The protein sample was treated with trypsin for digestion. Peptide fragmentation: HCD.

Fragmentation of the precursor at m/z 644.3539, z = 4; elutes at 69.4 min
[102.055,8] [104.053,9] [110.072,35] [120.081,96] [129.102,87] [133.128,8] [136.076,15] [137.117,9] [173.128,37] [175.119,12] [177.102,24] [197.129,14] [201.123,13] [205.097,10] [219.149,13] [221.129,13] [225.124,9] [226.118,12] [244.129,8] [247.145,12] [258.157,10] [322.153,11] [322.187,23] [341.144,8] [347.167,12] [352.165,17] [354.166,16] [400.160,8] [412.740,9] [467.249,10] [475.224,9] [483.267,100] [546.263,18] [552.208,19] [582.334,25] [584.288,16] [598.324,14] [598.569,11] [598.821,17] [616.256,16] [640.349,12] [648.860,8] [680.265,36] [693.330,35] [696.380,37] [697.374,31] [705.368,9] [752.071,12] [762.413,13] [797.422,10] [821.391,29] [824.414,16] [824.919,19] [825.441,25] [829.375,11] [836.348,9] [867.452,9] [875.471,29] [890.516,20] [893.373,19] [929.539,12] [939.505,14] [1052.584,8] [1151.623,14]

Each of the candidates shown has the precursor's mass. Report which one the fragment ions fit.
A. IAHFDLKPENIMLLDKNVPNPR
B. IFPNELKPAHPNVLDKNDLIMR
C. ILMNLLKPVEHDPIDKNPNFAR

(A)

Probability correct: 0.99
Explained peaks: {"175.119": "y1", "483.267": "y4", "582.334": "y5", "696.380": "y6", "412.740": "y7++", "939.505": "y8", "1052.584": "y9", "648.860": "y11++", "762.413": "y13++", "875.471": "y15++", "797.422": "y20+++", "598.324": "y20++++", "322.187": "b3", "584.288": "b5", "697.374": "b6", "705.368": "b12++", "640.349": "y11-NH3++", "867.452": "b15-NH3++", "197.129": "internal VP", "244.129": "internal DK", "341.144": "internal PEN", "400.160": "internal HFD", "102.055": "imm(E)", "104.053": "imm(M)", "110.072": "imm(H)", "120.081": "imm(F)", "598.569": "y20++++ iso1", "598.821": "y20++++ iso2"}